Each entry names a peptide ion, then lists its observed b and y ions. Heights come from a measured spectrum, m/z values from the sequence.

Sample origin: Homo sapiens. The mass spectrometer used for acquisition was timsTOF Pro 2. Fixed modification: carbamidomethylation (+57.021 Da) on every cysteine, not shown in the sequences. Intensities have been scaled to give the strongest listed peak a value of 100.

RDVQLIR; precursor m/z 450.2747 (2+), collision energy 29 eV
743.441:80 [y6]
725.430:53 [b6]
628.414:50 [y5]
612.346:100 [b5]
529.346:49 [y4]
499.262:27 [b4]
401.287:72 [y3]
371.204:41 [b3]

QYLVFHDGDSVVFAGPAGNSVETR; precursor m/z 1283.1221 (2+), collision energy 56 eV
1205.591:64 [y12]
1075.484:38 [b9]
1058.522:73 [y11]
987.485:71 [y10]
930.464:30 [y9]
788.409:100 [b6]
762.374:77 [y7]
705.353:99 [y6]
651.350:69 [b5]

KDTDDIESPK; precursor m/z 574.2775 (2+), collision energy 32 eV
1019.453:72 [y9]
904.426:58 [y8]
904.389:57 [b8]
817.357:54 [b7]
803.378:78 [y7]
575.231:78 [b5]
573.324:100 [y5]
460.240:85 [y4]
331.198:94 [y3]

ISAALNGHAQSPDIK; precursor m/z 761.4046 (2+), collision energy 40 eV
1250.649:90 [y12]
1066.528:54 [y10]
1050.533:89 [b11]
895.463:91 [y8]
835.442:70 [b9]
758.404:73 [y7]
687.367:74 [y6]
559.309:95 [y5]
456.282:100 [b5]
272.160:97 [b3]

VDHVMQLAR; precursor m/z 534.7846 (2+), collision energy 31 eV
969.493:18 [y8]
854.466:5 [y7]
717.408:100 [y6]
710.329:21 [b6]
618.339:60 [y5]
582.270:12 [b5]
487.299:45 [y4]
451.230:22 [b4]
352.162:44 [b3]

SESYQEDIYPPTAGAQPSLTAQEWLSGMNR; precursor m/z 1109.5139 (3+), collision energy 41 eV
1292.605:46 [y11]
1212.505:53 [b10]
1188.076:79 [y22^2+]
1115.453:91 [b9]
1106.544:72 [y21^2+]
1058.018:86 [y20^2+]
992.462:29 [y8]
952.389:62 [b8]
923.449:33 [y17^2+]
863.419:90 [y7]
859.420:86 [y15^2+]
839.305:58 [b7]
795.391:100 [y14^2+]
724.278:78 [b6]
564.256:85 [y5]
175.119:6 [y1]

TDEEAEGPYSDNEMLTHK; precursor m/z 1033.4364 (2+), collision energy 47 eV
1391.626:12 [y12]
1334.604:24 [y11]
1308.486:22 [b12]
1237.552:41 [y10]
1074.488:38 [y9]
992.384:36 [b9]
872.429:31 [y7]
732.268:55 [b7]
675.247:61 [b6]
629.344:62 [y5]
546.204:45 [b5]
498.303:36 [y4]
475.167:42 [b4]
346.124:100 [b3]